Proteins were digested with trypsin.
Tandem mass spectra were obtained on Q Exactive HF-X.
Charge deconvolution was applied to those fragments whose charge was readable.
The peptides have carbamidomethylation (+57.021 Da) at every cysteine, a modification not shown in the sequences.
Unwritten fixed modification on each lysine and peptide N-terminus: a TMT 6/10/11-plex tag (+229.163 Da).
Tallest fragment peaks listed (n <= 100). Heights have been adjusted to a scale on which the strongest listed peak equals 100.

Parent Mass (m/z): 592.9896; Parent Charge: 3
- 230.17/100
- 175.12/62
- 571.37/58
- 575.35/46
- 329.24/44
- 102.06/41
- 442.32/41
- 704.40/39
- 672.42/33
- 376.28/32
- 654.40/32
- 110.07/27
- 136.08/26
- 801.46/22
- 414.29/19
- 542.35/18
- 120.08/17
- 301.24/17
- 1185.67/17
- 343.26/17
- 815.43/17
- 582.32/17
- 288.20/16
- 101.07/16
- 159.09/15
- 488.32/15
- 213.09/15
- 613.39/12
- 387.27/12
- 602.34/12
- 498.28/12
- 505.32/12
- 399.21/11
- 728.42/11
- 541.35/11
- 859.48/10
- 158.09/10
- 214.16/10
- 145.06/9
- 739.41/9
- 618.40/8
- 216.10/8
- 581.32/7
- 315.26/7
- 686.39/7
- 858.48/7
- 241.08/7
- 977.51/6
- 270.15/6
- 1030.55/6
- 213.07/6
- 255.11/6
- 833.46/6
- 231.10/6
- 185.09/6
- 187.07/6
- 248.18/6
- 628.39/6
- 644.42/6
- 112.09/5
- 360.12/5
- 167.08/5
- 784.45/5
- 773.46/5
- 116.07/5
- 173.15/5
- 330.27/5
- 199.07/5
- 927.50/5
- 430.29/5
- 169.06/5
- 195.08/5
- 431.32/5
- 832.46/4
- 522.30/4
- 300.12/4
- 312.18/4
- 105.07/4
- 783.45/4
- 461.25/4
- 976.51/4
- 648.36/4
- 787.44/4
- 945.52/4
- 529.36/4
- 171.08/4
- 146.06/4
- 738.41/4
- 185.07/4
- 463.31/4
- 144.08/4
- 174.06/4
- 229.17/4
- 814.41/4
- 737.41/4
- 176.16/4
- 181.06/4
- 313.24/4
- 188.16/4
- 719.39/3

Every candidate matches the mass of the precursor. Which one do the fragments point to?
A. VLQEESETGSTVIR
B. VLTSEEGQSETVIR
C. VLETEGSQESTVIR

Pick C, VLETEGSQESTVIR. The number of matched b and y ions is 7 for A, 9 for B and 15 for C.

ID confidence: firm, 99%
Annotation: 101.07 (Q immonium), 102.06 (E immonium), 112.09 (R-NH3 immonium), 158.09 (y1-NH3), 175.12 (y1), 230.17 (intact tag), 288.20 (y2), 301.24 (a1), 329.24 (b1), 387.27 (y3), 442.32 (b2), 488.32 (y4), 571.37 (b3), 575.35 (y5), 644.42 (a4), 654.40 (b4-H2O), 672.42 (b4), 686.39 (y6-H2O), 704.40 (y6), 773.46 (a5), 783.45 (b5-H2O), 801.46 (b5), 815.43 (y7-NH3), 832.46 (y7), 858.48 (b6), 927.50 (b7-H2O), 945.52 (b7), 976.51 (y9)